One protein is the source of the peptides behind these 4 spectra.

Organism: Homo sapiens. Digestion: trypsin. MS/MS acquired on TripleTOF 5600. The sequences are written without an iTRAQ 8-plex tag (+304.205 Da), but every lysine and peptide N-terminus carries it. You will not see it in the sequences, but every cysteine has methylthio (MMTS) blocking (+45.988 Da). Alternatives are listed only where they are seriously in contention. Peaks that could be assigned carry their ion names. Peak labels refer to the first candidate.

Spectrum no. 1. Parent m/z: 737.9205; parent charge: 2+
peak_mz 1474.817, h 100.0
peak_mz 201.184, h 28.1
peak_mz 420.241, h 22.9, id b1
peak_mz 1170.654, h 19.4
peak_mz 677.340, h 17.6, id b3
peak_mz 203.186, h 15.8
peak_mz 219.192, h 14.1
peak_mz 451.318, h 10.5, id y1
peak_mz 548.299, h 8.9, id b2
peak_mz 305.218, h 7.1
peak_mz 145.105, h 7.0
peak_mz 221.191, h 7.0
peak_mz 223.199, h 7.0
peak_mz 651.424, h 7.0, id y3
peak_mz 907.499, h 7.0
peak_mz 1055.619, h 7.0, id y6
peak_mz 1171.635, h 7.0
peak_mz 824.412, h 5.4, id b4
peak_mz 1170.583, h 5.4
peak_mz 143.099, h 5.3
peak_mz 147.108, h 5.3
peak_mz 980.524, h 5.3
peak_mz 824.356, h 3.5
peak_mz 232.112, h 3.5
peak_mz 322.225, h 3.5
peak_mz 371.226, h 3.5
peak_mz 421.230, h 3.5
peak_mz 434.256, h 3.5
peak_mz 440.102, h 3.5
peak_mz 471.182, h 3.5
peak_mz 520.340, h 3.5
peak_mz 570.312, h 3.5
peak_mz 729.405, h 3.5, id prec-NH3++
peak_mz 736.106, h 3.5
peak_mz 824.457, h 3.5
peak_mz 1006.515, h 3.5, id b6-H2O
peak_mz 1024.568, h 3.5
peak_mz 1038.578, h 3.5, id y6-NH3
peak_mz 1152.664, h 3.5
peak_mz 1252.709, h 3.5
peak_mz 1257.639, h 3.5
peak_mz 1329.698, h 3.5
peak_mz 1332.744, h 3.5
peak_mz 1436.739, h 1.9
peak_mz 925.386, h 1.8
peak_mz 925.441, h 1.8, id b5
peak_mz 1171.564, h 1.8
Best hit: DQEFTVK (confident)

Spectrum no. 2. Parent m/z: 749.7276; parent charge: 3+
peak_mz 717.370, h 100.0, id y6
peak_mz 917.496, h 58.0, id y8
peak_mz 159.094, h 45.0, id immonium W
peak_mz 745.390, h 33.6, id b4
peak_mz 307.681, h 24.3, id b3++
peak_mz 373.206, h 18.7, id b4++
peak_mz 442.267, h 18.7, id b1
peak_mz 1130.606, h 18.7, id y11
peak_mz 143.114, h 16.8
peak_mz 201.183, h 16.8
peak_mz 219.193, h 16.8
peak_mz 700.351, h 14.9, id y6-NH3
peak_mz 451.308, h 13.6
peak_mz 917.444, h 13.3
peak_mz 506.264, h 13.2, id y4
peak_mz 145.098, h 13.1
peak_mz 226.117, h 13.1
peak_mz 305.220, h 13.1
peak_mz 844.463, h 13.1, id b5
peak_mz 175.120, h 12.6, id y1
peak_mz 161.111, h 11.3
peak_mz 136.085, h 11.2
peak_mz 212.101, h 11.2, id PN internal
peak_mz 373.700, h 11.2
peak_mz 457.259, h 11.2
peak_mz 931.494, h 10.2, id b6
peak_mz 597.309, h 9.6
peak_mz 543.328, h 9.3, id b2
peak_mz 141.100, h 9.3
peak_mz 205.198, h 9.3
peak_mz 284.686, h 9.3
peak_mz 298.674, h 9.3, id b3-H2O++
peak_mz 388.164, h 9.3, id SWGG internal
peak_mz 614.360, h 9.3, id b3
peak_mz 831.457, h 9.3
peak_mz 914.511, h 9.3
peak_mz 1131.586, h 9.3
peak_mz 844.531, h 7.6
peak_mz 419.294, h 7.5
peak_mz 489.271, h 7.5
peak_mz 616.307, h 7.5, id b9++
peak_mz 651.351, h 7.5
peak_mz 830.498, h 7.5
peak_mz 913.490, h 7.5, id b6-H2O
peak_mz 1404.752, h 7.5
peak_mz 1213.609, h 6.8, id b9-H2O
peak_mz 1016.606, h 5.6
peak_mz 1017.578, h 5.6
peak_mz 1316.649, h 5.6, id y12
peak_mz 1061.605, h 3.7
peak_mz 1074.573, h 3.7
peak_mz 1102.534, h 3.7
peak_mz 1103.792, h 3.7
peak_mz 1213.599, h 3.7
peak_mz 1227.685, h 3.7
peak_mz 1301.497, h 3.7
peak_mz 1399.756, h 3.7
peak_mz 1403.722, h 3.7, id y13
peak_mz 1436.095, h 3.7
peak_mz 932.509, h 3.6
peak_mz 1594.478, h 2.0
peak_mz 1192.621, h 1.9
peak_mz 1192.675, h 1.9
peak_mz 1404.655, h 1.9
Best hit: HTAMVSWGGVSIPNSPFR (confident)

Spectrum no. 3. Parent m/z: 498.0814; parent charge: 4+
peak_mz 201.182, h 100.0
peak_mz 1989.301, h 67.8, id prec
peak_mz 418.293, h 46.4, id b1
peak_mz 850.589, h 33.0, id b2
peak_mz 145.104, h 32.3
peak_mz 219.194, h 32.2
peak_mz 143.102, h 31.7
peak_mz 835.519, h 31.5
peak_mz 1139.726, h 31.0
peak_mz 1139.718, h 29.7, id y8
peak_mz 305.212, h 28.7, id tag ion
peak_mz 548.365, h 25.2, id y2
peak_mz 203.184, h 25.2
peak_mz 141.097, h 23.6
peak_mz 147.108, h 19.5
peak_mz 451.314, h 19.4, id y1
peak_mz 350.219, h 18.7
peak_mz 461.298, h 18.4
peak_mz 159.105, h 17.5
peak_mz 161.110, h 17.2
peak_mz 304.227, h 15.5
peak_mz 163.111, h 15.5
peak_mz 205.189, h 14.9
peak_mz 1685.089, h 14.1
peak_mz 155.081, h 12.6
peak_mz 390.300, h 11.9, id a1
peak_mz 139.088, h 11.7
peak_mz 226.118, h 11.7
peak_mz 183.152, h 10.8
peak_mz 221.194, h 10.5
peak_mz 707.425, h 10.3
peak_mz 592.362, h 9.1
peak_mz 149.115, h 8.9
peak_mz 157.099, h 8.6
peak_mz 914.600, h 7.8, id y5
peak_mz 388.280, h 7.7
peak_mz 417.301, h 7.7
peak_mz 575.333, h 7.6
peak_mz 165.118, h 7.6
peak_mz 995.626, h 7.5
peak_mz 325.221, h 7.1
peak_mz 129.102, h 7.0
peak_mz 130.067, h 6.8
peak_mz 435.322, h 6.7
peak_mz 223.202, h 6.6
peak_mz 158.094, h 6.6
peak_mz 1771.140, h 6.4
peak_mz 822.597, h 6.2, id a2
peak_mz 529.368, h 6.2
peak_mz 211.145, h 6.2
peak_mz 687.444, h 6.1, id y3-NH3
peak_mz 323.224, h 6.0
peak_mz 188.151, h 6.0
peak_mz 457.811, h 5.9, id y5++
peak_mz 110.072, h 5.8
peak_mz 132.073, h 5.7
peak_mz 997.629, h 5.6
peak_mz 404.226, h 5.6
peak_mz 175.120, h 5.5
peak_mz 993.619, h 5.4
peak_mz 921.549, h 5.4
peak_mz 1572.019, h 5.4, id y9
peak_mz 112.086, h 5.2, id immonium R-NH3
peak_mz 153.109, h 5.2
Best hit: LKPGAPLRPK (confident)

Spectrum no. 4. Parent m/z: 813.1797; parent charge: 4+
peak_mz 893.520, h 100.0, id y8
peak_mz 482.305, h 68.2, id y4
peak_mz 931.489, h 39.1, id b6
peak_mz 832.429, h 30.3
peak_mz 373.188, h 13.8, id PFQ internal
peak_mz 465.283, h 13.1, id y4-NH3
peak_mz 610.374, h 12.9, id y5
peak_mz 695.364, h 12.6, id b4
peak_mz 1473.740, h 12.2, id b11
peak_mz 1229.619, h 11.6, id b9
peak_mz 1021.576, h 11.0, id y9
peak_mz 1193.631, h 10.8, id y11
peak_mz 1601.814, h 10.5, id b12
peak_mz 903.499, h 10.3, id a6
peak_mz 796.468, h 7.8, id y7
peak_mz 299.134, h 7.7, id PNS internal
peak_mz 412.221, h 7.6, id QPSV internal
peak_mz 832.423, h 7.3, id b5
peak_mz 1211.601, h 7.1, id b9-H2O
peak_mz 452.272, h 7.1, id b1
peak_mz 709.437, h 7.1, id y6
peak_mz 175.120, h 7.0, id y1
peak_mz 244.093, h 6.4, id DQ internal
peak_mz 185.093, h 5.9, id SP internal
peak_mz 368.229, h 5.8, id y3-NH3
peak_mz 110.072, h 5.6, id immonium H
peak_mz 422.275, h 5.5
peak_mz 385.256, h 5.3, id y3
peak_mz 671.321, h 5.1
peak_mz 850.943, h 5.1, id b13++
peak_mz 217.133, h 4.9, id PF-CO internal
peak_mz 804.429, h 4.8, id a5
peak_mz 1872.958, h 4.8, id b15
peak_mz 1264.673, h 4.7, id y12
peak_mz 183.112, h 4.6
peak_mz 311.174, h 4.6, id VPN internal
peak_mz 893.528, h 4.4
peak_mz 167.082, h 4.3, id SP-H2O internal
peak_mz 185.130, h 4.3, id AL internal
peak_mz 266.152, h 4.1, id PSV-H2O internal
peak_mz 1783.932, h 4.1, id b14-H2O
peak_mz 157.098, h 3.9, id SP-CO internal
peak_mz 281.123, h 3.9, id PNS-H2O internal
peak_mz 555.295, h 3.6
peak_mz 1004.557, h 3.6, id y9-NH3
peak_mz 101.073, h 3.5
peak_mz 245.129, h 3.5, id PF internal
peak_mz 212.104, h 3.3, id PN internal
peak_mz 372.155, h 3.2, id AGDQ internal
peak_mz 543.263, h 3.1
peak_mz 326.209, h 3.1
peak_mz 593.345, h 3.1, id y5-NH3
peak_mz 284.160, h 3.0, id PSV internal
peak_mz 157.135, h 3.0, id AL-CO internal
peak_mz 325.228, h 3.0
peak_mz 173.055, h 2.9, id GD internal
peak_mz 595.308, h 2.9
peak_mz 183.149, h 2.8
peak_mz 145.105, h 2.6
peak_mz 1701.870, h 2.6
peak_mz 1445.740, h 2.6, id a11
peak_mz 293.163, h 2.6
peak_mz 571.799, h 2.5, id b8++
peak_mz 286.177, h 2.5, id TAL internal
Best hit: FGGEHVPNSPFQVTALAGDQPSVQPPLR (confident)

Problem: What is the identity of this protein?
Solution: Filamin-A (FLNA, P21333).